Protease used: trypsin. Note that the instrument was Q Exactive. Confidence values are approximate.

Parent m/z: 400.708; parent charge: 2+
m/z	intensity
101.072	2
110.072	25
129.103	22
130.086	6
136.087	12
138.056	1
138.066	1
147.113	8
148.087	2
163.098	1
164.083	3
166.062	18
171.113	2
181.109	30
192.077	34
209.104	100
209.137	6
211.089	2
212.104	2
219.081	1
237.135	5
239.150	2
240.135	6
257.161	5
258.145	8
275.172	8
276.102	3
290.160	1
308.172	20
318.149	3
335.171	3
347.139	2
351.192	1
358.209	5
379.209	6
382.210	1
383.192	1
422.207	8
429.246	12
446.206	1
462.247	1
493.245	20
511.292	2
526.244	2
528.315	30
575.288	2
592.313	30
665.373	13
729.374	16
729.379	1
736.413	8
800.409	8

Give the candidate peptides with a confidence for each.
AHVAM(ox)QK
Probability: 99%

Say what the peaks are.
147.113  y1
275.172  y2
422.207  y3
493.245  y4
592.313  y5
729.374  y6
209.104  b2
308.172  b3
379.209  b4
526.244  b5
129.103  y1-H2O
130.086  y1-NH3
257.161  y2-H2O
258.145  y2-NH3
358.209  y3-CH4SO
429.246  y4-CH4SO
528.315  y5-CH4SO
575.288  y5-NH3
665.373  y6-CH4SO
290.160  b3-H2O
462.247  b5-CH4SO
181.109  a2
800.409  parent
171.113  VA internal
219.081  AM(ox) internal
237.135  HV internal
276.102  M(ox)Q internal
318.149  VAM(ox) internal
347.139  AM(ox)Q internal
446.206  VAM(ox)Q internal
101.072  imm. Q
110.072  imm. H

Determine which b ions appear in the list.
b2, b3, b4 and b5.

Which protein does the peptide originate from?
Protein translocase subunit SecA (secA, P28366), residues 296 to 302.

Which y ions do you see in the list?
y1, y2, y3, y4, y5 and y6.

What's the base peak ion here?
The peak at m/z 209.104 is b2: the first 2 residues (AH), charge 1+.